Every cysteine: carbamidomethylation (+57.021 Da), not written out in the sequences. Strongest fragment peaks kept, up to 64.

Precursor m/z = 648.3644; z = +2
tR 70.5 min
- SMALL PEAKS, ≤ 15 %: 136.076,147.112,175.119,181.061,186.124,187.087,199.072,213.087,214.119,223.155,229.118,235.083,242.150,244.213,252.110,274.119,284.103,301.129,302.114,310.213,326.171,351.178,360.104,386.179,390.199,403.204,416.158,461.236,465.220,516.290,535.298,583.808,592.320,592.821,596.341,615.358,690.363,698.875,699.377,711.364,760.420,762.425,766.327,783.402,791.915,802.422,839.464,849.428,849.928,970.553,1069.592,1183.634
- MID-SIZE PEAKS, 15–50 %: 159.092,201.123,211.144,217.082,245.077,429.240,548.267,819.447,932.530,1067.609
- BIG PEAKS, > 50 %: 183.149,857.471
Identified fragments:
y1 +K	147.112
y4 +GAD	390.199
y5 +A	461.236
y6 +S	548.267
y8 +LV	760.420
y9 +P	857.471
y9++	429.240
y10 +I	970.553
y11 +P	1067.609
b2 +DI	229.118
b3 +P	326.171
y9-H2O	839.464
a2	201.123
internal-PLV	310.213
Top hit: DIPIPLVSAGADK
Confidence: confident
Modifications: none
Formula: C58H98N14O19
Calculated mass: 1294.7133 Da
Mass error: +0.8 ppm
Matched intensity: 38%
Backbone bonds with an ion: 8 of 12
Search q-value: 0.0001
Source protein: Elongator complex protein 3 (EHI_152010, C4LSP0)
Protein positions: 375-387
Residues whose order the peaks leave open: D1-I2, L6-V7, G10-D12
Probably mixed in: DEDWNVNHIGFVLNNR (3+), giving y1 175.119, b2 245.077, b3 360.104, y3 403.204, y4 516.290, y5 615.358, y6 762.425, y7 819.447, y8 932.530, y9 1069.592, y10 1183.634

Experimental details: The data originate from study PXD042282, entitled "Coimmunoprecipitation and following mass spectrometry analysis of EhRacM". The material is from Entamoeba histolytica HM-1:IMSS. Digestion enzyme: trypsin. Instrument of acquisition: Orbitrap Fusion Lumos.